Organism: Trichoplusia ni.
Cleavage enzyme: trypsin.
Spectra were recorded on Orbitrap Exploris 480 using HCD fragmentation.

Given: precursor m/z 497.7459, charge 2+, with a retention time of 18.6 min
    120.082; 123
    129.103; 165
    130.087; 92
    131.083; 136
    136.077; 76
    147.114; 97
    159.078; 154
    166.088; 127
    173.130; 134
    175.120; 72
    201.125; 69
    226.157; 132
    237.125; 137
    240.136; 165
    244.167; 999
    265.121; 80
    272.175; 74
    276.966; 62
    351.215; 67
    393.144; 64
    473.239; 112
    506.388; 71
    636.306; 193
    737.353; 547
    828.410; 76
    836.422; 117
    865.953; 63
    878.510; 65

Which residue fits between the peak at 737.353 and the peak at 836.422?
Here the gap is 99.069, a match for valine (V) with its residue mass of 99.068.

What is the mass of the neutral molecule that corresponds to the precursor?
993.477 Da, calculated as (m/z − 1.00728) × 2.

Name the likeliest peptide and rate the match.
#1 GTVTYNDPK	0.99

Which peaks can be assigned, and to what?
147.114 is y1 +K, 244.167 is y2 +P, 473.239 is y4 +ND, 237.125 is y4²⁺, 737.353 is y6 +TY, 836.422 is y7 +V, 159.078 is b2 +GT, 636.306 is b6, 129.103 is y1-H2O, 130.087 is y1-NH3, 226.157 is y2-H2O, 240.136 is b3-H2O, 131.083 is a2, 173.130 is int TV-CO, 201.125 is int TV, 265.121 is int TY, 393.144 is int YND, 136.077 is Imm-Y

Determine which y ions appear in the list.
y1, y2, y4, y6 and y7.

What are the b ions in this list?
b2 and b6.